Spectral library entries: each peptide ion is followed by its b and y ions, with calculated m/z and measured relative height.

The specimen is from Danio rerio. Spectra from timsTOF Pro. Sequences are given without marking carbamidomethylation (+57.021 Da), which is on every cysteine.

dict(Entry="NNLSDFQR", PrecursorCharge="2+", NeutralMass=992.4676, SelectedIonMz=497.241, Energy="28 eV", moz=np.array([229.0931, 303.1775, 342.1772, 429.2092, 450.2459, 565.2729, 652.3049, 765.3890, 879.4319]), height=np.array([194, 110, 127, 105, 685, 334, 999, 331, 62]), annotation=["b2", "y2", "b3", "b4", "y3", "y4", "y5", "y6", "y7"])

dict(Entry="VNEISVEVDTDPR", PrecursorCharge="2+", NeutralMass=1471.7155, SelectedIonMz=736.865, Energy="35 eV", moz=np.array([272.1717, 343.1612, 387.1987, 456.2453, 488.2463, 543.2773, 603.2733, 642.3457, 702.3417, 771.3883, 831.3843, 930.4527, 985.4836, 1017.4847, 1130.5688]), height=np.array([999, 836, 418, 91, 327, 218, 527, 509, 645, 209, 363, 154, 82, 472, 200]), annotation=["y2", "b3", "y3", "b4", "y4", "b5", "y5", "b6", "y6", "b7", "y7", "y8", "b9", "y9", "y10"])

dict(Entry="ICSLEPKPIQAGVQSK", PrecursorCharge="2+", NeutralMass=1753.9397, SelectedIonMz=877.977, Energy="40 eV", moz=np.array([234.1448, 274.1220, 361.1540, 362.2034, 461.2718, 474.2381, 518.2933, 589.3304, 603.2807, 717.3890, 828.4284, 830.4730, 927.5258, 1055.6207, 1152.6736, 1281.7162, 1294.6824, 1481.8323]), height=np.array([946, 841, 981, 315, 158, 596, 754, 999, 701, 736, 754, 158, 473, 210, 368, 333, 193, 368]), annotation=["y2", "b2", "b3", "y3", "y4", "b4", "y5", "y6", "b5", "y7", "b7", "y8", "y9", "y10", "y11", "y12", "b12", "y14"])

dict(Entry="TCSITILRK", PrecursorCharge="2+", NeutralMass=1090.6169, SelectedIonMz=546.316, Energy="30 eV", moz=np.array([262.0856, 303.2139, 349.1176, 416.2980, 462.2017, 529.3820, 563.2494, 630.4297, 676.3334, 743.5138, 830.5458, 945.5186, 990.5765]), height=np.array([249, 99, 289, 211, 46, 289, 108, 908, 126, 396, 999, 42, 95]), annotation=["b2", "y2", "b3", "y3", "b4", "y4", "b5", "y5", "b6", "y6", "y7", "b8", "y8"])

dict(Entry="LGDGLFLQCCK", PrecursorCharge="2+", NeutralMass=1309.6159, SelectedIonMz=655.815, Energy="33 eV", moz=np.array([286.1397, 307.1435, 343.1612, 456.2453, 467.1741, 595.2327, 603.3137, 708.3168, 716.3978, 844.4564, 855.3851, 968.4692, 1025.4907, 1140.5176, 1197.5391]), height=np.array([671, 176, 536, 488, 999, 464, 352, 719, 344, 72, 823, 200, 72, 360, 543]), annotation=["b3", "y2", "b4", "b5", "y3", "y4", "b6", "y5", "b7", "b8", "y6", "y7", "y8", "y9", "y10"])

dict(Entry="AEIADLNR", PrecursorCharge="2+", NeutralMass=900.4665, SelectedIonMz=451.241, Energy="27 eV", moz=np.array([289.1619, 314.1711, 385.2082, 402.2459, 500.2351, 517.2729, 588.3100, 701.3940, 830.4366]), height=np.array([288, 131, 96, 989, 192, 459, 999, 807, 172]), annotation=["y2", "b3", "b4", "y3", "b5", "y4", "y5", "y6", "y7"])

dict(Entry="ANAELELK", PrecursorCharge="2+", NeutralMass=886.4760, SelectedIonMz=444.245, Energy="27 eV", moz=np.array([257.1244, 260.1969, 386.1670, 389.2395, 502.3235, 631.3661, 702.4033, 816.4462]), height=np.array([274, 812, 439, 659, 999, 593, 527, 384]), annotation=["b3", "y2", "b4", "y3", "y4", "y5", "y6", "y7"])

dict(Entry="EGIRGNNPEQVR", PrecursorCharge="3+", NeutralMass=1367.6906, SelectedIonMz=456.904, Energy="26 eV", moz=np.array([274.1874, 314.6743, 371.1855, 402.2459, 419.7119, 456.2565, 513.2780, 531.2885, 535.2785, 591.8206, 620.3312, 627.3209, 628.3413, 741.3638, 742.3842]), height=np.array([333, 524, 136, 561, 247, 351, 370, 555, 314, 308, 321, 55, 999, 228, 123]), annotation=["y2", "y5^2", "b7^2", "y3", "b8^2", "b4", "b5", "y4", "y9^2", "y10^2", "y11^2", "b6", "y5", "b7", "y6"])

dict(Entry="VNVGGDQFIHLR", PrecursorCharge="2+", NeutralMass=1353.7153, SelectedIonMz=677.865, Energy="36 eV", moz=np.array([214.1186, 313.1870, 370.2085, 425.2619, 538.3460, 542.2569, 670.3155, 685.4144, 813.4730, 928.4999, 985.5214, 1042.5428, 1141.6113, 1255.6542]), height=np.array([416, 318, 433, 80, 999, 256, 310, 186, 407, 80, 177, 310, 451, 265]), annotation=["b2", "b3", "b4", "y3", "y4", "b6", "b7", "y5", "y6", "y7", "y8", "y9", "y10", "y11"])

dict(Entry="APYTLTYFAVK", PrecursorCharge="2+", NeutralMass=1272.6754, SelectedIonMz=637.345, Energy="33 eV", moz=np.array([317.2183, 332.1605, 433.2082, 464.2867, 546.2922, 627.3501, 647.3399, 728.3978, 810.4033, 841.4818, 942.5295, 1105.5928, 1202.6456]), height=np.array([699, 300, 828, 928, 143, 871, 614, 999, 271, 657, 671, 471, 514]), annotation=["y3", "b3", "b4", "y4", "b5", "y5", "b6", "y6", "b7", "y7", "y8", "y9", "y10"])

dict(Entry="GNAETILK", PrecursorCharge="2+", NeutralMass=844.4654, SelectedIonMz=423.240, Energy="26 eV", moz=np.array([243.1088, 260.1969, 372.1514, 373.2809, 473.1991, 474.3286, 603.3712, 674.4083, 699.3672]), height=np.array([162, 333, 148, 208, 69, 705, 999, 633, 63]), annotation=["b3", "y2", "b4", "y3", "b5", "y4", "y5", "y6", "b7"])

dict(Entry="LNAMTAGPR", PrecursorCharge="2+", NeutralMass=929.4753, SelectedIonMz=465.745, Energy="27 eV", moz=np.array([228.1343, 299.1714, 329.1932, 400.2303, 501.2780, 531.2595, 632.3185, 703.3556, 817.3985]), height=np.array([324, 79, 412, 508, 841, 263, 666, 999, 491]), annotation=["b2", "b3", "y3", "y4", "y5", "b5", "y6", "y7", "y8"])

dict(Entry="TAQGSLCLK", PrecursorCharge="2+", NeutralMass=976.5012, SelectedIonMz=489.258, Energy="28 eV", moz=np.array([260.1969, 301.1506, 358.1721, 420.2275, 533.3116, 620.3436, 677.3651, 805.4236, 876.4608]), height=np.array([136, 307, 100, 885, 321, 585, 999, 428, 93]), annotation=["y2", "b3", "b4", "y3", "y4", "y5", "y6", "y7", "y8"])

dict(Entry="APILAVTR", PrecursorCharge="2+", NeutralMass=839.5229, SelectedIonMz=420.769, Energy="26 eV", moz=np.array([276.1666, 282.1812, 375.2350, 395.2653, 446.2722, 466.3024, 559.3562, 672.4403, 769.4930]), height=np.array([46, 24, 64, 73, 699, 43, 999, 509, 109]), annotation=["y2", "b3", "y3", "b4", "y4", "b5", "y5", "y6", "y7"])